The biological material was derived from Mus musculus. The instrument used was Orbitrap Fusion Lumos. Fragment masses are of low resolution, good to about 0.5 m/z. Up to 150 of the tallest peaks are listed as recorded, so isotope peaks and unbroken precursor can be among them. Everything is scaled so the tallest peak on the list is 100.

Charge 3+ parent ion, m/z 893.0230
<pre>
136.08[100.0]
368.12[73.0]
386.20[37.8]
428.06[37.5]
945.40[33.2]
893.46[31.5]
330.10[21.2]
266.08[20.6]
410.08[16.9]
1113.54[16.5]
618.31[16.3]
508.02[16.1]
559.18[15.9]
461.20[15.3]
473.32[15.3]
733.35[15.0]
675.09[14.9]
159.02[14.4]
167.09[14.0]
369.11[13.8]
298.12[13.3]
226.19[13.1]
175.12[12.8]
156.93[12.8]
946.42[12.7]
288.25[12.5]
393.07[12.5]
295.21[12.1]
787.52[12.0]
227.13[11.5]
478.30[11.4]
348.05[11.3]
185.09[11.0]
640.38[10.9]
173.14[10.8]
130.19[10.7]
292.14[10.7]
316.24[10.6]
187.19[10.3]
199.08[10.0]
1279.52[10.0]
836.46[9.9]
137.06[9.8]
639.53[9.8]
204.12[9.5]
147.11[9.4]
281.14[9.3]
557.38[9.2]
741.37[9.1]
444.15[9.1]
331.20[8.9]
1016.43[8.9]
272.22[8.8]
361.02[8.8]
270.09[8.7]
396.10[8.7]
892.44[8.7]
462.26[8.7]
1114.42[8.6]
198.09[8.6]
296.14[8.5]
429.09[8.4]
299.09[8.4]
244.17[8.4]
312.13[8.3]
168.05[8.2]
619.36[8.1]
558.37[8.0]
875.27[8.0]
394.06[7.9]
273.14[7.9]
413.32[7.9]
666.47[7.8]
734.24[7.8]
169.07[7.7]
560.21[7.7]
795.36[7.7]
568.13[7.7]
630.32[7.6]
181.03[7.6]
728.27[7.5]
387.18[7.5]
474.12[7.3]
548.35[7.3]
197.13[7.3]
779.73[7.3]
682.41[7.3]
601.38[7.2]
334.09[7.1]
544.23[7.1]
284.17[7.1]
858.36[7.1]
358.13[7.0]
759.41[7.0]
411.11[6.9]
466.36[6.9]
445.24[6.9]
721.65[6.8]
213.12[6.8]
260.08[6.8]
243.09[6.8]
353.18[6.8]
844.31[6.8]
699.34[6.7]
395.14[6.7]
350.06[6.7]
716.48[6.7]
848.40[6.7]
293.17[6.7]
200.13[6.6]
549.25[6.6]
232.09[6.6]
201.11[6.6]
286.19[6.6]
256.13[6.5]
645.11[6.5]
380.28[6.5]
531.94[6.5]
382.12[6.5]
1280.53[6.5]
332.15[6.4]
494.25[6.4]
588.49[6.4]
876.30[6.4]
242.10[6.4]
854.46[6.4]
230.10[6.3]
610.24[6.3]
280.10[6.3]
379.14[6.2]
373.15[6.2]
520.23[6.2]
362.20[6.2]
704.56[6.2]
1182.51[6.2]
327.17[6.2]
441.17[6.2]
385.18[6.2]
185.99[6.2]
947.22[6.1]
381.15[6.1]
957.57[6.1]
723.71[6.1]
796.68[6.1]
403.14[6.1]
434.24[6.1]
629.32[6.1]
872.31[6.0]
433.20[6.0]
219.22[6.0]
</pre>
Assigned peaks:
* 175.12 = y1
* 232.09 = y2
* 618.31 = y5
* 733.35 = y6
* 848.40 = y7
* 945.40 = y8
* 1016.43 = y9
* 1113.54 = y10
* 557.38 = y10(2+)
* 316.24 = b2
* 795.36 = b6
* 699.34 = b11(2+)
* 1182.51 = y11-98
* 836.46 = y15-98(2+)
* 298.12 = b2-18
* 461.20 = b3-18
* 288.25 = a2
* 473.32 = y8(2+) or y4-17
* 136.08 = immonium Y
* 159.02 = immonium W
* 619.36 = y5+i
* 734.24 = y6+i
* 946.42 = y8+i
* 1114.42 = y10+i
Assignment: EWYQSTIPQS(ph)PS(ph)PAPDDQEEGR - 50%; or EWYQS(ph)TIPQS(ph)PSPAPDDQEEGR - 15%; or EWYQST(ph)IPQS(ph)PSPAPDDQEEGR - 10%; or EWYQS(ph)TIPQSPS(ph)PAPDDQEEGR - 10%
Source protein: 3',5'-cyclic-AMP phosphodiesterase 4D (Pde4d, Q01063); Location: 645-666; Organism: Mus musculus; Precursor neutral mass: 2676.047 Da